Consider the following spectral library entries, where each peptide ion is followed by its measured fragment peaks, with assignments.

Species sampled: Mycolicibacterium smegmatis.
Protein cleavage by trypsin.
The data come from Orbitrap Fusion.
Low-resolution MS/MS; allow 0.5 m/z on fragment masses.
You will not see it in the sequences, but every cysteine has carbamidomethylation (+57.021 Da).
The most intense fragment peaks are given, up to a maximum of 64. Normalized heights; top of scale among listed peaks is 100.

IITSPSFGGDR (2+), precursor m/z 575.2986
129.09 20
130.06 13
143.19 51
147.07 9
155.03 17
157.05 34 y1-H2O
158.17 8
159.02 20
161.06 11
171.17 25
173.10 21
175.14 39 y1
183.03 28
185.17 24
187.14 9
199.20 100 a2
200.21 22
201.10 9
212.13 12
215.15 10
226.08 9
227.12 45 b2
240.12 9
244.08 10
258.17 17
325.17 39
328.16 8 b3
345.18 16
353.12 11
365.17 8
368.23 28 y7²⁺
402.28 31
404.07 11 y4
482.32 8
510.19 17
549.27 25
551.16 11 y5
569.81 16
587.45 14
588.44 8
634.66 11
638.37 19 y6
641.33 20
650.04 14
686.41 12
687.35 10
709.52 26
735.37 50 y7
736.35 24 y7 iso1
762.43 9
771.44 34
780.38 69
781.35 19
806.91 26
822.35 26 y8
823.36 14 y8 iso1
875.42 10
893.41 9
923.49 100 y9
924.49 64 y9 iso1
925.44 13
950.48 14
962.42 14
1103.56 8
P(correct): 0.99

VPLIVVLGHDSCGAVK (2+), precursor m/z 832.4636
129.11 6 y1-H2O
136.08 4
147.04 5 y1
159.15 5
175.13 13
197.13 7 b2
199.10 4
201.04 5
211.14 5
215.10 7
225.02 4
226.16 4
243.12 4
244.10 7
246.10 15 y2
310.18 7 b3
324.22 7
355.12 4
357.12 5
358.10 7
359.17 5
375.14 18
395.24 7 a4
423.31 10 b4
424.21 4 b4 iso1
432.18 5
443.13 7
471.23 4
472.15 4
488.17 9
492.30 4
494.23 3
504.78 3
522.43 8 b5 or y10²⁺
576.04 3
592.52 4
593.29 10 a6
594.34 3
621.37 6
656.99 4
682.35 7
685.29 3
697.70 4
706.38 6
711.89 4
757.20 8
783.25 4
791.59 8 b8
800.63 100
810.46 6
817.43 9
823.63 6
834.70 5
879.22 4
893.45 4
930.42 12 y9
931.54 4 y9 iso1
1043.48 8 y10
1063.59 13
1064.50 4
1142.57 4 y11
1176.61 6
1177.74 4
1241.66 7 y12
P(correct): 0.99

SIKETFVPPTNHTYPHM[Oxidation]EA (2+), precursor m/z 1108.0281
129.16 100
173.06 20 a2
175.10 27
183.14 22 b2-H2O
201.17 19 b2
235.23 19
240.19 17
258.19 27
348.28 25
359.17 17
360.00 30
366.21 23 y3
378.12 34
399.24 20
440.20 25 b4-H2O
455.25 15
458.28 44 b4
459.26 19 b4 iso1
477.29 23
488.12 23
500.33 15 b9²⁺
503.29 23 y4
541.34 18 b5-H2O
559.26 33 b5
560.36 27
561.38 20
577.23 29
587.26 27
600.22 45 y5
605.34 81
606.18 23
673.80 28
676.49 21 b12²⁺
678.48 16
688.35 18 b6-H2O
706.28 32 b6
747.47 16
758.39 21
777.44 27 a7
787.43 21 b7-H2O
793.34 19
805.45 49 b7
806.40 20 b7 iso1
811.41 31
823.41 48
844.97 18
874.51 94 a8
875.54 61
876.65 18
892.33 18
903.51 22
933.69 17
948.47 22
952.21 21
1017.48 24
1044.56 74
1045.44 24
1061.75 16
1076.83 19
1330.61 15
1346.69 77
1347.65 54
1410.62 26 y12
1411.59 33
P(correct): 0.99

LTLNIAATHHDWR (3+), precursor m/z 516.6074
129.18 17
130.11 25
132.06 10
136.05 9
142.17 21
152.13 12
159.12 23 W immonium
169.14 17
172.22 11
173.08 23
174.03 9
175.14 35 y1
183.11 10
187.12 73 a2
188.20 10
193.16 15
197.17 20 b2-H2O
200.12 22
201.16 14
215.20 39 b2
228.18 27
232.37 9
240.14 12
246.19 19
274.11 12
282.16 9
288.17 13
299.12 12
314.19 15 b6²⁺
329.24 17
361.21 100 y2
362.24 20 y2 iso1
370.95 10
372.09 11
376.12 11
418.19 29
419.28 19
443.92 11
461.67 10 y7²⁺
476.31 16 y3
497.34 23 y8²⁺
531.33 20
532.28 11
548.81 10
553.93 18 y9²⁺
576.30 10
594.08 10
610.77 25 y10²⁺
613.33 23 y4
616.29 9
644.51 12
645.56 23
646.43 9
750.42 10 y5
758.50 37
774.54 30
775.51 12
845.55 27
851.42 15 y6
922.52 23 y7
932.53 27
933.57 16
993.49 43 y8
994.48 15 y8 iso1
P(correct): 0.99

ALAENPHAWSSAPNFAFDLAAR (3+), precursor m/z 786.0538
129.05 23
130.07 22
136.09 26
141.11 18
157.10 100 a2 or y1-H2O
159.05 22 W immonium
169.12 34
173.13 23
175.17 49 y1
183.16 30
185.07 50 b2
189.11 20
201.17 30
212.17 69
213.23 19
217.05 50
229.13 22 y2-NH3
235.16 24
246.14 23 y2
256.23 24 b3
272.19 26
282.28 35
284.22 28
300.11 21 y3-NH3
359.20 37
381.18 31
385.21 30 b4
430.24 63 y4
458.13 29
482.10 18
494.33 20
532.34 17
545.24 32 y5
546.38 18
561.31 27 y10²⁺
579.47 19
620.29 18 y17³⁺
627.34 26
692.33 87 y6
693.34 29 y6 iso1
737.37 28
738.49 27
763.48 67 y7
764.38 43 y7 iso1
801.45 52
804.58 21 b8
847.93 19
901.55 26
910.56 49 y8
911.48 26 y8 iso1
914.43 21
920.85 32
940.57 37
947.45 26
990.43 22 b9
1024.57 34 y9
1061.71 17
1077.56 18 b10
1115.53 22
1116.61 22
1121.64 52 y10
1122.60 44 y10 iso1
1172.49 18
1236.62 17
P(correct): 0.99